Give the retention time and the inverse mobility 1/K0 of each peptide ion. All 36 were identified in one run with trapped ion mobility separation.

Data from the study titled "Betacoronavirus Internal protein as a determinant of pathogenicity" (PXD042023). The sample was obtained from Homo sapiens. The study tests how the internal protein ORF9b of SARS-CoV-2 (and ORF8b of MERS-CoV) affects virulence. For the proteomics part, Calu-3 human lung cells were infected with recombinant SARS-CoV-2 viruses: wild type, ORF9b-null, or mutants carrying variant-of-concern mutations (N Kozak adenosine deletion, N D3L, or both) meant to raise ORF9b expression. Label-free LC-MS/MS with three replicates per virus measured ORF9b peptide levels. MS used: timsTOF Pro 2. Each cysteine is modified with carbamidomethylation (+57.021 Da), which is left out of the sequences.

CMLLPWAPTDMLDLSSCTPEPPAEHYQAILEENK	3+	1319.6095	53.4	1.266
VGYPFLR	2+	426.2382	33.7	0.782
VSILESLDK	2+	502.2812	36.4	0.827
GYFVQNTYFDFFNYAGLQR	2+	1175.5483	53.4	1.282
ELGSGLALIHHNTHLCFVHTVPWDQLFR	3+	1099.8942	46.2	1.180
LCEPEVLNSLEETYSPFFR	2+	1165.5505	53.1	1.271
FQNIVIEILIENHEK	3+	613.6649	48.7	0.890
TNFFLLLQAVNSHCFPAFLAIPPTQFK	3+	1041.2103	57.4	1.075
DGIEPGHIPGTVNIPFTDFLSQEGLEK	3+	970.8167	52.4	1.013
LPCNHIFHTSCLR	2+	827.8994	22.7	1.068
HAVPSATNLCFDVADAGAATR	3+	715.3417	36.0	0.971
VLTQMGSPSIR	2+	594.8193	26.2	0.879
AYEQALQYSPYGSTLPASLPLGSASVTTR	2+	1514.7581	47.5	1.443
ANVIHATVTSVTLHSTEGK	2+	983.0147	25.6	1.207
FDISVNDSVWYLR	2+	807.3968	48.5	1.054
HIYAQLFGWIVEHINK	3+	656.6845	51.5	0.950
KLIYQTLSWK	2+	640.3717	33.8	0.927
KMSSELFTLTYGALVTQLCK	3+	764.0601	50.6	1.048
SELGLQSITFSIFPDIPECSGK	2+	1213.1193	54.1	1.294
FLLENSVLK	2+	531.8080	39.4	0.879
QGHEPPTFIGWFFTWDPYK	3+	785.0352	55.2	0.909
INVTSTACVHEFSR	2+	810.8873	25.7	1.049
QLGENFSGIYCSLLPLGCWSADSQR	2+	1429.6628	53.5	1.376
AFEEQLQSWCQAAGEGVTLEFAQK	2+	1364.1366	49.3	1.347
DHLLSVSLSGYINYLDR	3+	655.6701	48.7	0.965
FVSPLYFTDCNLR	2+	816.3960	45.1	1.066
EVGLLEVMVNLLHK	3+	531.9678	54.8	0.847
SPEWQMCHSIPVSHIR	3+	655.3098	29.9	0.906
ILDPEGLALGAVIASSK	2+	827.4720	49.6	1.110
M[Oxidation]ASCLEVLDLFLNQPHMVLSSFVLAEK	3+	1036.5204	57.9	1.089
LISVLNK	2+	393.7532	25.5	0.744
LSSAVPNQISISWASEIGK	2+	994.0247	45.4	1.168
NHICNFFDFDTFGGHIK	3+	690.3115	42.2	0.944
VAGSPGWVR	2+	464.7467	20.3	0.776
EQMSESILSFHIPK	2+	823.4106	41.5	1.102
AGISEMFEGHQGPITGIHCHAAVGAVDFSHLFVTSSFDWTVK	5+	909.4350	50.2	1.112